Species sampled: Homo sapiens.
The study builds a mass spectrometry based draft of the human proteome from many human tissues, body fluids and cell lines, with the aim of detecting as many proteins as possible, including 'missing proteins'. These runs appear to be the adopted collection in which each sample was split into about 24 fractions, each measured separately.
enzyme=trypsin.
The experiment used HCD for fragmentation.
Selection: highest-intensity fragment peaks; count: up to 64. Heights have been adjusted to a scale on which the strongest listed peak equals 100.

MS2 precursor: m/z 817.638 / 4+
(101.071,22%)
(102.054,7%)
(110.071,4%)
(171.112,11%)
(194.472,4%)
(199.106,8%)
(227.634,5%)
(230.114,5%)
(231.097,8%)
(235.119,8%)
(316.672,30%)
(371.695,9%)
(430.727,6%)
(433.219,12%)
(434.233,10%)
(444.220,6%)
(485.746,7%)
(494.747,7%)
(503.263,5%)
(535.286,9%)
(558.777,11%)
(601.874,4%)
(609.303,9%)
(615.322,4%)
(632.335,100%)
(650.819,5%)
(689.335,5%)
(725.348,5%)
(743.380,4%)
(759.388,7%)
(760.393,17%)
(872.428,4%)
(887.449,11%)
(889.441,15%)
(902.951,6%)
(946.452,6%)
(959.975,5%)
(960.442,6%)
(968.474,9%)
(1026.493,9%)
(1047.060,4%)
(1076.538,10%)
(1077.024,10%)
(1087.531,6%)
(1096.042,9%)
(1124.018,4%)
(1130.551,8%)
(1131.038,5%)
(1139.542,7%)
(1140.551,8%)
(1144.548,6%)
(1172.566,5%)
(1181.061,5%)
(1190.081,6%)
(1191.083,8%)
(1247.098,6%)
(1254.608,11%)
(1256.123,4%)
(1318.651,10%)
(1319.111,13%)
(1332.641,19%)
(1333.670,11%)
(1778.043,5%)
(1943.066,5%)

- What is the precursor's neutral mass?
  The m/z less the proton mass (1.00728), all multiplied by 4, is 3266.523 Da.

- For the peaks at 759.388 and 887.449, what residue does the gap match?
  A residue mass of 128.059, that of glutamine (Q), matches the observed gap of 128.061.

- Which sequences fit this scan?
  #1 PTPHPTGAQTQTTFTTHMPSASTEQPTATSR [99%]

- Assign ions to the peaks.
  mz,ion
434.233,y4
535.286,y5
632.335,y6
316.672,y6++
760.393,y7
889.441,y8
1332.641,y13
1140.551,y21++
1319.111,y25++
199.106,b2
433.219,b4
759.388,b8
887.449,b9
444.220,b9++
494.747,b10++
558.777,b11++
609.303,b12++
1318.651,b13
902.951,b17++
1139.542,b22++
743.380,y7-NH3
371.695,y7-H2O++
872.428,y8-NH3
1130.551,y11-H2O
485.746,b10-H2O++
650.819,b13-H2O++
1131.038,b22-NH3++
1181.061,b23-H2O++
171.112,a2
230.114,QT internal
231.097,TE internal
235.119,PH internal
101.071,immonium Q
102.054,immonium E
110.071,immonium H

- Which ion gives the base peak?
  What appears at m/z 632.335 is y6, namely the last 6 residues (PTATSR), charge 1+.